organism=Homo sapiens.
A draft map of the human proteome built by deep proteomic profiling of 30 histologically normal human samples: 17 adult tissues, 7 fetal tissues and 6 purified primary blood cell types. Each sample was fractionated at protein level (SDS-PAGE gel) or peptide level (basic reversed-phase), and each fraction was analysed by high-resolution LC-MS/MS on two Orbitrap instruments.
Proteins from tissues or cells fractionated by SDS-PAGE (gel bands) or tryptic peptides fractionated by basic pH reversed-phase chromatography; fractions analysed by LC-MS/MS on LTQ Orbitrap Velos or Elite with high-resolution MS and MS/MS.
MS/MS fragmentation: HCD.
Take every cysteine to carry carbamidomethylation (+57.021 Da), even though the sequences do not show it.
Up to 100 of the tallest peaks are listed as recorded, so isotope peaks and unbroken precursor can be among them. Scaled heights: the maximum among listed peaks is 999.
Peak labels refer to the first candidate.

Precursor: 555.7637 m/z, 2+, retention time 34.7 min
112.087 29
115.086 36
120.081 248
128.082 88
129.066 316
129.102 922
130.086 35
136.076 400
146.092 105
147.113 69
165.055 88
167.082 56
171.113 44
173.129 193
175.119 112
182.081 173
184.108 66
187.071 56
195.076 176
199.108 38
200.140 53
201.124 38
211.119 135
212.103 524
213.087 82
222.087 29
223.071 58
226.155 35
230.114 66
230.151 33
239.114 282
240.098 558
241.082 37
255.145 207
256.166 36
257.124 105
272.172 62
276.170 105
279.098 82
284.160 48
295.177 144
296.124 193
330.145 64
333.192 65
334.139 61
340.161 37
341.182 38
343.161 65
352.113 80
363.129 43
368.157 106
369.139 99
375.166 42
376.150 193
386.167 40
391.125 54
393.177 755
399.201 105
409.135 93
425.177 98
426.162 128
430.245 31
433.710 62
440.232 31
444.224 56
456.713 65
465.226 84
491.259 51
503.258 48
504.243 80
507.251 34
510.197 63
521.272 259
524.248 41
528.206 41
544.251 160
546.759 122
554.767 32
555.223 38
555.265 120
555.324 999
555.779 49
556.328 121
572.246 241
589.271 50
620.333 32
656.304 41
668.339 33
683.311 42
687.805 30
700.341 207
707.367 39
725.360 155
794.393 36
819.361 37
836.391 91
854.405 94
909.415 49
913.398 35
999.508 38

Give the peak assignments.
{"120.081": "immonium F", "136.076": "immonium Y", "182.081": "y1", "184.108": "internal PN-CO", "187.071": "internal EG", "212.103": "internal PN", "226.155": "internal KP", "239.114": "b2-H2O", "240.098": "b2-NH3", "257.124": "b2", "276.170": "internal FK", "279.098": "y2-NH3", "296.124": "y2", "333.192": "internal GFK", "334.139": "internal EGF", "368.157": "b3-H2O", "369.139": "b3-NH3", "375.166": "y3-H2O", "376.150": "y3-NH3", "386.167": "b3", "393.177": "y3", "399.201": "b7-H2O^2", "425.177": "b4-H2O", "426.162": "b4-NH3", "430.245": "internal GFKP", "456.713": "b8-NH3^2", "465.226": "b8^2", "503.258": "y4-H2O", "504.243": "y4-NH3", "521.272": "y4", "546.759": "p-H2O^2", "572.246": "b5-H2O", "668.339": "y5", "700.341": "b6-H2O", "725.360": "y6", "836.391": "y7-H2O", "854.405": "y7"}

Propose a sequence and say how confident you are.
QQEGFKPNY, near certain

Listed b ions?
b2, b3 and b8.

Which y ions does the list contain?
y1, y2, y3, y4, y5, y6 and y7.

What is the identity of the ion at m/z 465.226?
At m/z 465.226 the ion is b8^2, which denotes the first 8 residues (QQEGFKPN), charge 2+.

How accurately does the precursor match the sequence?
From the calculated m/z, 555.7644, an error of -1.2 ppm follows.